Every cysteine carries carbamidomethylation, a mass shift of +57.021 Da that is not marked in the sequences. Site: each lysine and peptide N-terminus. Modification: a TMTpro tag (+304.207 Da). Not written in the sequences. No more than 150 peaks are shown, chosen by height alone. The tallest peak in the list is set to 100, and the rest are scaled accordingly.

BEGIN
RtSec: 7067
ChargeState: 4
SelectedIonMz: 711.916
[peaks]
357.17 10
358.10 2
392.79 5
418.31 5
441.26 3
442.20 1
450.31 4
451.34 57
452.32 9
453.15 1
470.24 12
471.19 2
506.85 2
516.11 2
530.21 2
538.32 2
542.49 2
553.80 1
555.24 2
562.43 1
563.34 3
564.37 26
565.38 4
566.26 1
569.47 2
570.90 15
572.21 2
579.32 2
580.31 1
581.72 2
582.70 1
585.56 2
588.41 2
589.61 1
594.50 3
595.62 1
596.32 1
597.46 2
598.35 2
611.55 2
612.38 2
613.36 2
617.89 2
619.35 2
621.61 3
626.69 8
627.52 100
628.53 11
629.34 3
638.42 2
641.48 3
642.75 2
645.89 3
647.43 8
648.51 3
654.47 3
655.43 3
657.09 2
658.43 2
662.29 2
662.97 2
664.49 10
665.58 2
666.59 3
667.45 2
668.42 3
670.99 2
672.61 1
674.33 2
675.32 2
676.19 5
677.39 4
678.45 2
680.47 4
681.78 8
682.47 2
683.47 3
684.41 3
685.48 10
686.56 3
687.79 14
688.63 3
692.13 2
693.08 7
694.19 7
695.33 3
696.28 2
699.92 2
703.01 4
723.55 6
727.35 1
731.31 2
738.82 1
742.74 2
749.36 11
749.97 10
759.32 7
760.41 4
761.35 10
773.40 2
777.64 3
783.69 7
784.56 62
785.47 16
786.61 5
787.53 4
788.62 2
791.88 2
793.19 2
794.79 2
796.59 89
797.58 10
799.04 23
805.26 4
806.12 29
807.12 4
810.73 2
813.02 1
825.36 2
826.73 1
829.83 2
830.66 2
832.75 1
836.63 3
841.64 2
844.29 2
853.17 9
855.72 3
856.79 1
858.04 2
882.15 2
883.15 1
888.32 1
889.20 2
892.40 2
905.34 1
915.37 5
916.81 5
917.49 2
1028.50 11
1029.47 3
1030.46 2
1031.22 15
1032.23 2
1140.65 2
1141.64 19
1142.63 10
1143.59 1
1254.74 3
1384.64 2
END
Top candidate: IPGIVPMQIPSPEVFEELIK (confidence 0.99)
Modified residues: only the fixed ones
Monoisotopic mass: 2843.6368 Da
Share of listed intensity explained: 45%
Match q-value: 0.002
Residues the ladder does not order: P2-I4, P6-Q8, P10-L18
What each peak is: b(1) = 418.31; y(1) = 451.34; y(1) M+1 = 452.32; y(2) = 564.37; y(2) M+1 = 565.38; b(8) 2+ = 570.90; b(9) 2+ = 627.52; b(4) = 685.48; b(4) M+1 = 686.56; b(5) = 784.56; b(5) M+1 = 785.47; y(11) 2+ = 796.59; y(12) 2+ = 853.17; y(15) 2+ = 1031.22

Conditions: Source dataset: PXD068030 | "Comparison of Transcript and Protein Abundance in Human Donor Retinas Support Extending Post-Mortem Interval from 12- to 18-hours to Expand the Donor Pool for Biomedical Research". Origin (species): Homo sapiens. Sample details: material: retina (macular punch inferior to fovea); mixed in multiplex: post-mortem interval 12 h and 18 h, 7 donors; fraction: high pH fraction 33% acetonitrile. Protein digestion was performed with trypsin. Measured on Orbitrap Eclipse (CID). Low-resolution MS/MS; allow 0.5 m/z on fragment masses.